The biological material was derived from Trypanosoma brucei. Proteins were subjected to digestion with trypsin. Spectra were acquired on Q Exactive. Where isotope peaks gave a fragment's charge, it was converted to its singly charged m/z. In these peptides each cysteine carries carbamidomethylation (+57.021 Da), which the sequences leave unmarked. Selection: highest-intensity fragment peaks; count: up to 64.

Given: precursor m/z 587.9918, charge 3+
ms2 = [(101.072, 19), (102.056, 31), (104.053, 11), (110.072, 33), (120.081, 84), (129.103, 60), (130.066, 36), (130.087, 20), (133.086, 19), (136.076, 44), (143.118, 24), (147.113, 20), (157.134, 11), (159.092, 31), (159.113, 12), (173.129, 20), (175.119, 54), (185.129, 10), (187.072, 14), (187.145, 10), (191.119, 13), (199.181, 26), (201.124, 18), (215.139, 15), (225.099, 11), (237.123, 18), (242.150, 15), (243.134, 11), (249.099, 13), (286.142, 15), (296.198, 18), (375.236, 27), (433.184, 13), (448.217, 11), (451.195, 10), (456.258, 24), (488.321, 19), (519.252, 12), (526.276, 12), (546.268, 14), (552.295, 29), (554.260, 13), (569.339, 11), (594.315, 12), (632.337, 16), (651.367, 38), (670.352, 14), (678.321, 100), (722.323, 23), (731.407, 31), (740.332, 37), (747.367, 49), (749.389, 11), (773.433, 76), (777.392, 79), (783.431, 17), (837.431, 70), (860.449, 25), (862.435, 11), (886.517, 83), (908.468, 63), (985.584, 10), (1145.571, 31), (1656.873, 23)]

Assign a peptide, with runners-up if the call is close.
[-17.0265]-QHTTLNVVLGFLHATK [0.99]

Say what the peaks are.
  147.113 y_1
  456.258 y_4
  569.339 y_5
  773.433 y_7
  886.517 y_8
  985.584 y_9
  249.099 b_2
  451.195 b_4
  678.321 b_6
  777.392 b_7
  129.103 y_1-H2O
  130.087 y_1-NH3
  433.184 b_4-H2O
  546.268 b_5-H2O
  101.072 immonium Q
  110.072 immonium H
  120.081 immonium F

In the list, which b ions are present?
b2, b4, b6 and b7.